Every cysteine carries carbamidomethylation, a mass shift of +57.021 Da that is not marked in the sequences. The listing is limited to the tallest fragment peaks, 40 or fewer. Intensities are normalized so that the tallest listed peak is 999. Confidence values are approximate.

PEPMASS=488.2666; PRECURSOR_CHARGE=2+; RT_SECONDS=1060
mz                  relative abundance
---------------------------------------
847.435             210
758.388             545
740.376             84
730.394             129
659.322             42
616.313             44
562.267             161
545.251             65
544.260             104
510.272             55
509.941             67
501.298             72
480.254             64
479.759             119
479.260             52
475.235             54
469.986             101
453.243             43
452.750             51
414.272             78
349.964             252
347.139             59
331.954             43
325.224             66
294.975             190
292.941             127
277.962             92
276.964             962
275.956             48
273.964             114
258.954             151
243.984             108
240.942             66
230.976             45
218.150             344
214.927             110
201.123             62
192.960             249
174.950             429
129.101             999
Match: KSCVSPVKA (prob. 99%)
Mass error: -3.3 ppm
Matched intensity: 33%
Protein match: Antileukoproteinase (SLPI, P03973)
Measured neutral mass: 974.519 Da
Fragment matches:
ion	m/z
b7	758.388
y2	218.150
y8	847.435
b5	562.267
a7	730.394
p-NH3++	479.759
b5-H2O	544.260
b7-H2O	740.376
y4	414.272
y5	501.298
PVK internal	325.224
y2-NH3	201.123
SCV internal	347.139
b4	475.235
p-H2O++	479.260
b6	659.322

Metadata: The sample originates from Homo sapiens. Digestion: none; peptides measured without protease treatment. MS instrument: Orbitrap Eclipse | fragmentation: HCD.